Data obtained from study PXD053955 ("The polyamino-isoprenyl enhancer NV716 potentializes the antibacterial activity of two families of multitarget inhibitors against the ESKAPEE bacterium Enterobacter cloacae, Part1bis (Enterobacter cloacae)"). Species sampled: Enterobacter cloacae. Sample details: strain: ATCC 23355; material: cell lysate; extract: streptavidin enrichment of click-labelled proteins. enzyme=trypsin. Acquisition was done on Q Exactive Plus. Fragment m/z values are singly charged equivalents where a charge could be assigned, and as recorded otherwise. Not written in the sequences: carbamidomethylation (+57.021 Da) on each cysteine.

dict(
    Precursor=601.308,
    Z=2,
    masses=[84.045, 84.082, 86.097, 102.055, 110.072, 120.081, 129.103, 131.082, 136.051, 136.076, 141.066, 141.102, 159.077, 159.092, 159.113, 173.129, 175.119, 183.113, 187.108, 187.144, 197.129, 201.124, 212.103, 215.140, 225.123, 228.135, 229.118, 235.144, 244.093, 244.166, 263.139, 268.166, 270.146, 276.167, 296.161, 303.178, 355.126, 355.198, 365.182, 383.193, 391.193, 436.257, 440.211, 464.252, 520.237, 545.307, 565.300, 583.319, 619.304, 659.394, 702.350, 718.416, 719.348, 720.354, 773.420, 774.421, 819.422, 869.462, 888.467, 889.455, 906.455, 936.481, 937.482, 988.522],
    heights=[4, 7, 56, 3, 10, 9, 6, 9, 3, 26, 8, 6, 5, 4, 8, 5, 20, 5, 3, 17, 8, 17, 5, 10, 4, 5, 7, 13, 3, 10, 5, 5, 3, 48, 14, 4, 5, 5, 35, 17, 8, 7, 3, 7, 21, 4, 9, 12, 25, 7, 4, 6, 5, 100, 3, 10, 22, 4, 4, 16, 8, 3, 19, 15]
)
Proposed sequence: (pyro)-QLASVTVEDTR
Confidence: confident
Runners-up: none
Formula: C50H84N14O20
Monoisotopic mass: 1200.5986 Da
Matched intensity: 64%
Taxon: Enterobacter cloacae
Neutral mass: 1200.601 Da
Order not fixed by the main ion series: Q1-L2
Fragment matches: 84.045 (a1), 86.097 (L/I immonium), 102.055 (E immonium), 131.082 (AS-CO internal), 141.066 (AS-H2O internal), 159.077 (AS internal), 159.113 (SV-CO internal), 173.129 (VT-CO internal), 175.119 (y1), 183.113 (VT-H2O internal), 187.108 (SV internal), 197.129 (a2), 201.124 (VT internal), 225.123 (b2), 229.118 (VE internal), 268.166 (a3), 276.167 (y2), 296.161 (b3), 355.198 (a4), 365.182 (b4-H2O), 383.193 (b4), 391.193 (y3), 464.252 (b5-H2O), 520.237 (y4), 565.300 (b6-H2O), 619.304 (y5), 720.354 (y6), 819.422 (y7), 906.455 (y8)